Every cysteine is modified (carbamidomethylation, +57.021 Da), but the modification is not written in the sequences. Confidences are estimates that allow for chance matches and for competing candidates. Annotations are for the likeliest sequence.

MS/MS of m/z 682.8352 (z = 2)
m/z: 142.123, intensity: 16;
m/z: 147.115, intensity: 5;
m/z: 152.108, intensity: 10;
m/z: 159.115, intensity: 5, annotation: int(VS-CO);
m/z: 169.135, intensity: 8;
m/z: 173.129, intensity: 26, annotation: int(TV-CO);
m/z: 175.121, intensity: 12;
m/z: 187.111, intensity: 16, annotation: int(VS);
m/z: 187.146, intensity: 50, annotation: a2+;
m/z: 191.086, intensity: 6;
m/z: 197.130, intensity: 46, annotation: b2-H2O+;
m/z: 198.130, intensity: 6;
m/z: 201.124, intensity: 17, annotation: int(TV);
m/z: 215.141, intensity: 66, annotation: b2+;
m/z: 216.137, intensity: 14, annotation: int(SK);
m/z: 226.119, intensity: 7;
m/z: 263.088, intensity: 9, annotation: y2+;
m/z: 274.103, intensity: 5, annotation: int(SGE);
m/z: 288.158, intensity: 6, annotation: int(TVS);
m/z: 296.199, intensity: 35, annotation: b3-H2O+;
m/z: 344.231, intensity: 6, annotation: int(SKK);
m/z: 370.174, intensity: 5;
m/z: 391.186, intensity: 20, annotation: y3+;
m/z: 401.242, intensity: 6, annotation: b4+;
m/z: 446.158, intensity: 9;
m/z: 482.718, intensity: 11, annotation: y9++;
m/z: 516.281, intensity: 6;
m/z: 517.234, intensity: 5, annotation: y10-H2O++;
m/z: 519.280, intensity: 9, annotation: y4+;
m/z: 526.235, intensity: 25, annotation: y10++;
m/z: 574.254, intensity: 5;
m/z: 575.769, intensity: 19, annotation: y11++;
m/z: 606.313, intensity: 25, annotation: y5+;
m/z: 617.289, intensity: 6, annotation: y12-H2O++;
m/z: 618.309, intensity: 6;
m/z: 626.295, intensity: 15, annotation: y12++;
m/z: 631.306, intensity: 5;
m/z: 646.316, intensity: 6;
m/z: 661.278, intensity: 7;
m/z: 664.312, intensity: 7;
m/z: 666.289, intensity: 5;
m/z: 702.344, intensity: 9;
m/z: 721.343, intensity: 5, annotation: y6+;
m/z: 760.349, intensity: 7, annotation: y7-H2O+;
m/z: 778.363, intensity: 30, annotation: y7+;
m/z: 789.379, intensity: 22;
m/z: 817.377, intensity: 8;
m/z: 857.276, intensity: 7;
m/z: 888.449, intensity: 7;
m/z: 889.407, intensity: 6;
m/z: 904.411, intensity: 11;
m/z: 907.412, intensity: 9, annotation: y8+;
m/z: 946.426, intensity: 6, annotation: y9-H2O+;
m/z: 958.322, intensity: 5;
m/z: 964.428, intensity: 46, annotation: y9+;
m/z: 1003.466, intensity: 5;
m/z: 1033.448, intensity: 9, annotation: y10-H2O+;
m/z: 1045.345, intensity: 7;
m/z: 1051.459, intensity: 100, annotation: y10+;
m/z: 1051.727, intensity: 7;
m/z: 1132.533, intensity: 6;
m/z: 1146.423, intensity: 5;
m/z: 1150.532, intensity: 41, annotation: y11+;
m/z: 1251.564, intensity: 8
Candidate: LTVSGEGDSKKDE
Posterior probability: 0.99
Lower-ranked matches: none
Protein: Endoplasmic reticulum transmembrane protein (101735495, A0A8R2ANS9) | Protein's organism: Bombyx mori | Precursor neutral mass: 1363.656 Da | Order not fixed by the main ion series: D12-E13

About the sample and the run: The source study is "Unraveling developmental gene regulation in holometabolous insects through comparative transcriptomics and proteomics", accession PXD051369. Sampled organism(s): Bombyx mori. The sample: material: whole animal; time: egg, freshly laid (white); stage: egg. The enzyme used for digestion was trypsin. The instrument was Orbitrap Exploris 480, and the fragmentation method was HCD.